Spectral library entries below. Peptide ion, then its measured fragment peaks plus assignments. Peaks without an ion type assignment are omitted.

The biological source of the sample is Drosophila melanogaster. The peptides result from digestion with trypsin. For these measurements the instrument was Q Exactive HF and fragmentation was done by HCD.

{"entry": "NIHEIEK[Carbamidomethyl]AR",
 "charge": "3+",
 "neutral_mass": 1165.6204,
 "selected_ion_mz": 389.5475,
 "peak_list": [[84.045, 10, "imm. E-H2O"], [86.097, 57, "imm. L/I"], [87.056, 13, "a1"], [102.056, 17, "imm. E"], [110.072, 100, "imm. H"], [175.119, 20, "y1"], [200.140, 70, "a2"], [216.140, 4, "y3²⁺"], [239.114, 13, "int HE-CO"], [246.157, 36, "y2"], [249.098, 12, "int HE-H2O"], [251.151, 10, "int IH"], [267.109, 28, "int HE"], [313.838, 10, "y7³⁺"], [362.182, 8, "int IHE-H2O"], [365.195, 3, "b3"], [380.192, 9, "int IHE"], [392.717, 15, "y6-H2O²⁺"], [431.271, 30, "y3"], [466.243, 3, "a4"], [470.254, 47, "y7²⁺"], [494.237, 4, "b4"], [560.315, 28, "y4"], [673.400, 44, "y5"], [784.432, 10, "y6-H2O"], [802.445, 41, "y6"]]}
P(correct): 90%

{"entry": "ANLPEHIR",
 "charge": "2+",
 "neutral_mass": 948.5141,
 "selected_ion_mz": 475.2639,
 "peak_list": [[70.066, 14, "imm. P"], [86.097, 20, "imm. L/I"], [110.072, 2, "imm. H"], [158.093, 5, "a2"], [169.061, 20, "b2-NH3"], [175.119, 12, "y1"], [186.087, 100, "b2"], [199.107, 2, "int PE-CO"], [200.139, 6, "int NL-CO"], [227.102, 2, "int PE"], [228.135, 1, "int NL"], [271.177, 1, "a3"], [282.146, 2, "b3-NH3"], [288.203, 7, "y2"], [299.172, 6, "b3"], [317.176, 1, "y5-H2O²⁺"], [326.182, 34, "y5²⁺"], [364.162, 5, "int PEH"], [382.724, 6, "y6²⁺"], [408.235, 2, "y3-NH3"], [425.262, 17, "y3"], [466.755, 2, "prec-NH3²⁺"], [477.249, 2, "int LPEH"], [554.303, 11, "y4"], [634.334, 6, "y5-NH3"], [651.357, 96, "y5"], [764.438, 7, "y6"]]}
P(correct): 99%

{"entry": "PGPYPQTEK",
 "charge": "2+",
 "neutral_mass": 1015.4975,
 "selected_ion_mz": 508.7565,
 "peak_list": [[84.045, 2, "imm. E-H2O"], [84.081, 8, "imm. K-NH3"], [102.056, 3, "imm. E"], [127.087, 22, "a2"], [129.103, 15, "y1-H2O"], [130.087, 10, "y1-NH3"], [136.076, 6, "imm. Y"], [147.113, 16, "y1"], [155.081, 41, "b2"], [226.118, 11, "int PQ"], [233.128, 38, "int PY-CO"], [252.133, 2, "b3"], [258.144, 2, "y2-H2O"], [261.124, 11, "int PY"], [301.657, 3, "y5²⁺"], [309.155, 3, "int PQT-H2O"], [318.144, 3, "int GPY"], [327.166, 6, "int PQT"], [377.201, 12, "y3"], [387.202, 18, "a4"], [415.199, 9, "b4"], [431.718, 18, "y7²⁺"], [456.210, 6, "int PQTE"], [460.230, 3, "y8²⁺"], [505.258, 3, "y4"], [584.304, 8, "y5-H2O"], [602.314, 100, "y5"], [765.378, 14, "y6"], [862.436, 12, "y7"], [919.454, 27, "y8"]]}
P(correct): 99%

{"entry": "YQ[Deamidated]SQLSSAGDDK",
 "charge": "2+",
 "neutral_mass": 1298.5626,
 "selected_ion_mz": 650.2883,
 "peak_list": [[101.071, 5, "imm. Q"], [129.102, 12, "y1-H2O"], [130.087, 7, "y1-NH3"], [136.076, 100, "imm. Y"], [147.113, 11, "y1"], [198.087, 2, "int SQ-H2O"], [216.098, 24, "int SQ"], [262.140, 21, "y2"], [265.118, 80, "a2"], [293.113, 48, "b2"], [327.130, 7, "int Q[Deamidated]SQ-H2O"], [329.182, 6, "int SQL"], [345.140, 2, "int Q[Deamidated]SQ"], [377.167, 4, "y3"], [380.146, 7, "b3"], [434.188, 17, "y4"], [490.198, 6, "b4-H2O"], [505.224, 15, "y5"], [592.260, 21, "y6"], [661.282, 2, "y7-H2O"], [679.290, 57, "y7"], [774.365, 2, "y8-H2O"], [792.374, 45, "y8"], [903.409, 8, "y9-NH3"], [989.453, 5, "y10-H2O"], [1007.466, 52, "y10"], [1136.509, 4, "y11"]]}
P(correct): 99%

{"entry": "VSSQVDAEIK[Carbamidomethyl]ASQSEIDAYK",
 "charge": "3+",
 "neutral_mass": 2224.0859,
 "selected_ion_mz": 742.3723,
 "peak_list": [[159.113, 45, "a2"], [169.097, 43, "b2-H2O"], [187.108, 40, "b2"], [310.176, 28, "y2"], [316.114, 16, "int DAE"], [381.214, 28, "y3"], [496.240, 33, "y4"], [705.369, 15, "y12²⁺"], [805.413, 38, "y14²⁺"], [816.385, 25, "b8"], [825.402, 36, "y7"], [862.925, 72, "y15²⁺"], [912.455, 59, "y16²⁺"], [967.966, 15, "y17-NH3²⁺"], [1020.001, 15, "y18²⁺"], [1020.496, 24, "y18²⁺ iso1"], [1040.508, 49, "y9"], [1063.525, 13, "y19²⁺"], [1111.531, 100, "y10"], [1296.653, 50, "y11"]]}
P(correct): 90%